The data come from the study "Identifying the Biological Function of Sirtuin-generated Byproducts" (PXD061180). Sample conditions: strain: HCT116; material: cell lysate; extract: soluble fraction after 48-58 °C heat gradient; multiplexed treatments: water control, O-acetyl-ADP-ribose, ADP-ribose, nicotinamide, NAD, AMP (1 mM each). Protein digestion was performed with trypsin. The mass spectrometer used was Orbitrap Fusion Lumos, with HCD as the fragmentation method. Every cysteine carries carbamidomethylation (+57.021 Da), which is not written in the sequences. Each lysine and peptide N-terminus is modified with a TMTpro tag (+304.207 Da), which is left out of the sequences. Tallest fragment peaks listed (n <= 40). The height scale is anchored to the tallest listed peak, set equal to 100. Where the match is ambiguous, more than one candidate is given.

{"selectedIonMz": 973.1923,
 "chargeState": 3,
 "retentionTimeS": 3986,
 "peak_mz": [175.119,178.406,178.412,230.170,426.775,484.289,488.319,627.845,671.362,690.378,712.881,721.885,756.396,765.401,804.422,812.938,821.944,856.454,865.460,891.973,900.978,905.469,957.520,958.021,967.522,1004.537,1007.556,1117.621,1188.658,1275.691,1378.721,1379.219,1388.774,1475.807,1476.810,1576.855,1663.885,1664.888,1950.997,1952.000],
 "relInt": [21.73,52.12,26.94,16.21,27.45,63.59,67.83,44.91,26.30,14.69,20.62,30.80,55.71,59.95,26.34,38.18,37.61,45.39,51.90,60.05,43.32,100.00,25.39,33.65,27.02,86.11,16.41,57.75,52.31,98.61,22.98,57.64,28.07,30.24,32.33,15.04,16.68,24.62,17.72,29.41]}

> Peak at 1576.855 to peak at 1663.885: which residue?
A gap of 87.030 fits serine (S), residue mass 87.032.

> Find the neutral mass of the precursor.
In daltons, 2916.555, from (m/z − 1.00728) × 3.

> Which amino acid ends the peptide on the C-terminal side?
Arginine, written R.

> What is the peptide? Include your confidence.
KDDASESTSLSALVTNSDLSLR 99%

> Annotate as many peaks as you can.
175.119,y1
488.319,y4
690.378,y6
804.422,y7
905.469,y8
1004.537,y9
1117.621,y10
1188.658,y11
1275.691,y12
1388.774,y13
1475.807,y14
1576.855,y15
1663.885,y16
1950.997,y19
426.775,b2^2
484.289,b3^2
627.845,b6^2
671.362,b7^2
721.885,b8^2
765.401,b9^2
821.944,b10^2
865.460,b11^2
900.978,b12^2
957.520,b13^2
712.881,b8-H2O^2
756.396,b9-H2O^2
812.938,b10-H2O^2
856.454,b11-H2O^2
891.973,b12-H2O^2
967.522,parent-NH3^3
958.021,b13^2 13C
1476.810,y14 13C
1664.888,y16 13C
1952.000,y19 13C

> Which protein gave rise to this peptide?
FGFR1 oncogene partner 2 (FGFR1OP2, Q9NVK5), residues 230 to 251.